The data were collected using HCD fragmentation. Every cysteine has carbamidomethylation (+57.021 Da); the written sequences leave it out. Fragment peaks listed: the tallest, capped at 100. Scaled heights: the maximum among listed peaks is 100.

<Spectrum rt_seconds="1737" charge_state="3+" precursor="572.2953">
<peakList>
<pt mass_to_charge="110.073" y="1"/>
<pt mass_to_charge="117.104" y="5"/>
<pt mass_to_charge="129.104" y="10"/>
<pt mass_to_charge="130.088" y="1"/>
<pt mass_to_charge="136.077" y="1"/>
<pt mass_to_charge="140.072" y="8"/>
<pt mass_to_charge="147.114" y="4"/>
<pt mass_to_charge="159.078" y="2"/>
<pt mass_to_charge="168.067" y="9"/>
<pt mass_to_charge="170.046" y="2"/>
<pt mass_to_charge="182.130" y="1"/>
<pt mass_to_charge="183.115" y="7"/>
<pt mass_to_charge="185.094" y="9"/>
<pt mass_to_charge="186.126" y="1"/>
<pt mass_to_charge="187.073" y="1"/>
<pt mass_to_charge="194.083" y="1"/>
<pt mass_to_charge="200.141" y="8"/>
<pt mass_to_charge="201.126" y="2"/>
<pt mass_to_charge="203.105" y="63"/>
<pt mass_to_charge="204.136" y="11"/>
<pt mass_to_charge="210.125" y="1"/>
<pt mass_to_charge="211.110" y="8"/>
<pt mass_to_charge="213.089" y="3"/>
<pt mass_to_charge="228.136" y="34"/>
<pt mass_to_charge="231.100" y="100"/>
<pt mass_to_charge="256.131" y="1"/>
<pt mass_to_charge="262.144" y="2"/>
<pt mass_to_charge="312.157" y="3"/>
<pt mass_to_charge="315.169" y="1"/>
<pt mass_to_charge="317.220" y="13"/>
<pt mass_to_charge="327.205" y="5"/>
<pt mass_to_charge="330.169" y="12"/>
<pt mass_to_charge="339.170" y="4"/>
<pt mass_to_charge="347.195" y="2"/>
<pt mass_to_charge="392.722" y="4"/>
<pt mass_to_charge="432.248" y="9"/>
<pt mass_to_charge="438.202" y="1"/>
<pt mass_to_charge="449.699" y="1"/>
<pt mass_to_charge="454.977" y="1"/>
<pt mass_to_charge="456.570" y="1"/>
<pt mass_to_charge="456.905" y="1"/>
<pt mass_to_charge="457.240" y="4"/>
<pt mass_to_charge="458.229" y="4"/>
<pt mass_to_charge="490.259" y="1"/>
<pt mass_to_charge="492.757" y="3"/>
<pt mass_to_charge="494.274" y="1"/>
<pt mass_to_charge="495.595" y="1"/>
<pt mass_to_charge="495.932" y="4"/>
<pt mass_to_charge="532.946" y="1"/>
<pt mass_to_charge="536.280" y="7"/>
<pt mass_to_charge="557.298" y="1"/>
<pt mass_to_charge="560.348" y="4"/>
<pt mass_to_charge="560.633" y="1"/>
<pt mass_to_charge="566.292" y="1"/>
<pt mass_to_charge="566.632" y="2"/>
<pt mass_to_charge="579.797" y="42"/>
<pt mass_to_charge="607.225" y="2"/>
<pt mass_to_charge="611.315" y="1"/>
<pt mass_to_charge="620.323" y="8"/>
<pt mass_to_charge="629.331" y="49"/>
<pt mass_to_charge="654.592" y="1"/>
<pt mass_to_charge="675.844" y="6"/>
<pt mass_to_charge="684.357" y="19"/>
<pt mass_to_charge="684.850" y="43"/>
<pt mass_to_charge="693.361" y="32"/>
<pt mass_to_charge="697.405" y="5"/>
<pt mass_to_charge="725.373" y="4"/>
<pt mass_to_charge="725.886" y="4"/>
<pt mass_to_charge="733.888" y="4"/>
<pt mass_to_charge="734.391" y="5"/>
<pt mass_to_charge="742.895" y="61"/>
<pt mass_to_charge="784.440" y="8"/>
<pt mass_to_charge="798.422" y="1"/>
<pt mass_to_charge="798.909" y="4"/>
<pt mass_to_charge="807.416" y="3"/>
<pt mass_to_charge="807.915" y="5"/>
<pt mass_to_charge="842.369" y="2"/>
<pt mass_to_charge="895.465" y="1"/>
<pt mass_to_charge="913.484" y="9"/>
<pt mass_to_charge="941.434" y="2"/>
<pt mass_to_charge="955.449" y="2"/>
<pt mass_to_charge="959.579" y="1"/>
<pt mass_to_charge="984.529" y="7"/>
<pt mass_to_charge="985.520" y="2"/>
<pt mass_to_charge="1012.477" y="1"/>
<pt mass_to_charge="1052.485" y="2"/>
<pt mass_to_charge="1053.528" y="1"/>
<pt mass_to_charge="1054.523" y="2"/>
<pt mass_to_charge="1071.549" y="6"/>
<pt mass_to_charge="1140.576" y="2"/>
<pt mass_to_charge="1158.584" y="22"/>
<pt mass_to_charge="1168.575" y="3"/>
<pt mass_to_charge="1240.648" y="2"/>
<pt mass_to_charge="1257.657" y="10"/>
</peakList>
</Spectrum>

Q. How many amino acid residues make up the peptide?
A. The peptide is 16 residues long.

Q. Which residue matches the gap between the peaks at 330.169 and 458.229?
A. Gap of 128.060 observed, consistent with residue mass 128.059 for glutamine (Q).

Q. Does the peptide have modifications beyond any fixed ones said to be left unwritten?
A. No, none to report.

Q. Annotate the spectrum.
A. 231.100 [b2], 203.105 [a2], 742.895 [y14^2+], 629.331 [y12^2+], 684.850 [y13-NH3^2+], 579.797 [y11^2+], 228.136 [int VQ], 693.361 [y13^2+], 1158.584 [y11], 684.357 [y13-H2O^2+], 317.220 [y3], 330.169 [b3], 204.136 [y2], 129.104 [y1-H2O], 1257.657 [y12], 432.248 [y4], 913.484 [y8], 784.440 [y7], 200.141 [int VQ-CO], 620.323 [y12-H2O^2+], 984.529 [y9], 536.280 [y10^2+], 1071.549 [y10], 807.915 [y15^2+ iso1], 697.405 [y6], 327.205 [int VQV], 734.391 [y14-H2O^2+ iso1], 733.888 [y14-H2O^2+], 392.722 [y7^2+], 458.229 [b4], 147.114 [y1], 457.240 [y8^2+], 798.909 [y15-NH3^2+], 560.348 [y5], 213.089 [b2-H2O], 312.157 [b3-H2O], 807.416 [y15^2+], 159.078 [int SA], 1140.576 [y11-H2O], 566.632 [p-H2O^3+ iso1], 1054.523 [y10-NH3], 186.126 [y2-H2O], 557.298 [b5], 130.088 [y1-NH3], 895.465 [y8-H2O], 494.274 [int HKDL], 315.169 [int QVS], 110.073 [H immonium], 566.292 [p-H2O^3+]

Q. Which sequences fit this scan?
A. TEVQVSSAESHKDLGK
Conf.: almost certain

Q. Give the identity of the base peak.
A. The peak at m/z 231.100 is the ion b2, which here means the first 2 residues (TE), charge 1+.

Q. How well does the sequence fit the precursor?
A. +6.2 ppm, based on a calculated m/z of 572.2917.

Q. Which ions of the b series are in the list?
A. b2, b3, b4 and b5.